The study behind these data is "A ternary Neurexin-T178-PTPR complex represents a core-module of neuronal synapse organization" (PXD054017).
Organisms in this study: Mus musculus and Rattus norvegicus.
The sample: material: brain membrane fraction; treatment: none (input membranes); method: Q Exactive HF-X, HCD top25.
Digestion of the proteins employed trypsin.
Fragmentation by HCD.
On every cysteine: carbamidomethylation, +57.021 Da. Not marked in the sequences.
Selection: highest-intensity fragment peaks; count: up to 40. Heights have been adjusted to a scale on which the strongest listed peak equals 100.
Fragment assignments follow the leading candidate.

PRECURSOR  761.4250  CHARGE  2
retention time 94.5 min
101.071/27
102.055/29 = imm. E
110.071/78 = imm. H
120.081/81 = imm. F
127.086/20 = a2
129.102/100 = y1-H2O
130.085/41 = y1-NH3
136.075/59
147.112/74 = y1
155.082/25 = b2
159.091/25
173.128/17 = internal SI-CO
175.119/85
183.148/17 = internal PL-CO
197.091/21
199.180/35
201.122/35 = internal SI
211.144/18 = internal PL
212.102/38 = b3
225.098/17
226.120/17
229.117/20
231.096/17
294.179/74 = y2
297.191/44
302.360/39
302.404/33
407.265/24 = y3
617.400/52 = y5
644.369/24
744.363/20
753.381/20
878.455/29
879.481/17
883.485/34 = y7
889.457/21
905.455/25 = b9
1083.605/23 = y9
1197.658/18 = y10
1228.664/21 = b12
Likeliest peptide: GPGLNSIHEPLLFK
Estimated probability: 99%
Modified residues: none
Molecular formula: C71H112N18O19
Calculated monoisotopic mass: 1520.8351 Da
Backbone bonds with an ion: 9 of 13
Measured neutral mass: 1520.835 Da
Order not fixed by the main ion series: G1-P2, S6-I7, H8-E9, P10-L11